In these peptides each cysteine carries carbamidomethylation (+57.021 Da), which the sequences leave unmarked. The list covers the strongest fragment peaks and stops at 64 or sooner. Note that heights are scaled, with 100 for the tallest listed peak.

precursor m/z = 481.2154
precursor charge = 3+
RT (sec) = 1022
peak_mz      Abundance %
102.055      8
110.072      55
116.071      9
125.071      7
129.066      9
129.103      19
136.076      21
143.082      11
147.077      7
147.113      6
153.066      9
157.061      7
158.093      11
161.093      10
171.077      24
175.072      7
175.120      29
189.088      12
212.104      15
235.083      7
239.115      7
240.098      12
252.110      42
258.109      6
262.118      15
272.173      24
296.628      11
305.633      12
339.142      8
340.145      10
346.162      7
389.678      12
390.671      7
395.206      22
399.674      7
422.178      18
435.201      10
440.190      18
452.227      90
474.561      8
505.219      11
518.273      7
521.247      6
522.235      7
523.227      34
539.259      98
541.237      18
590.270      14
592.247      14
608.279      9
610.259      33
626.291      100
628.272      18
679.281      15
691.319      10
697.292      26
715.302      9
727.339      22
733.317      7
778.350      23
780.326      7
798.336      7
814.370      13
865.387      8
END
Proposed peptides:
* HNSTTSSTSSGGYR, 99%
Calculated monoisotopic mass: 1440.6229 Da; Share of listed intensity explained: 73%; Backbone bonds with an ion: 11 of 13; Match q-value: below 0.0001; Measured neutral mass: 1440.624 Da
Explained peaks:
* 175.12 = y1
* 395.21 = y3
* 452.23 = y4
* 539.26 = y5
* 626.29 = y6
* 727.34 = y7
* 814.37 = y8
* 252.11 = b2
* 339.14 = b3
* 440.19 = b4
* 541.24 = b5
* 628.27 = b6
* 715.30 = b7
* 158.09 = y1-NH3
* 435.20 = y4-NH3
* 521.25 = y5-H2O
* 522.24 = y5-NH3
* 608.28 = y6-H2O
* 235.08 = b2-NH3
* 422.18 = b4-H2O
* 523.23 = b5-H2O
* 262.12 = b5-H2O²⁺
* 610.26 = b6-H2O
* 305.63 = b6-H2O²⁺
* 697.29 = b7-H2O
* 798.34 = b8-H2O
* 399.67 = b8-H2O²⁺
* 147.08 = int. SS-CO
* 157.06 = int. SS-H2O
* 161.09 = int. ST-CO
* 171.08 = int. ST-H2O
* 175.07 = int. SS
* 189.09 = int. ST
* 110.07 = immonium H
* 136.08 = immonium Y

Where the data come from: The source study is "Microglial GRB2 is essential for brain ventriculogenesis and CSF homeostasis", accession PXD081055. Origin (species): Mus musculus. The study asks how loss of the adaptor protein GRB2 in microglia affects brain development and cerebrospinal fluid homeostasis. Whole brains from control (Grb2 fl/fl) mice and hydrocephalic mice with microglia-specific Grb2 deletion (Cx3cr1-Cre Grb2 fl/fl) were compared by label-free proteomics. Recorded for this sample: material: whole brain; genotype: wild type (Grb2 fl/fl control). Cleaved with trypsin. Precursors were fragmented using HCD; instrument: Q Exactive Plus.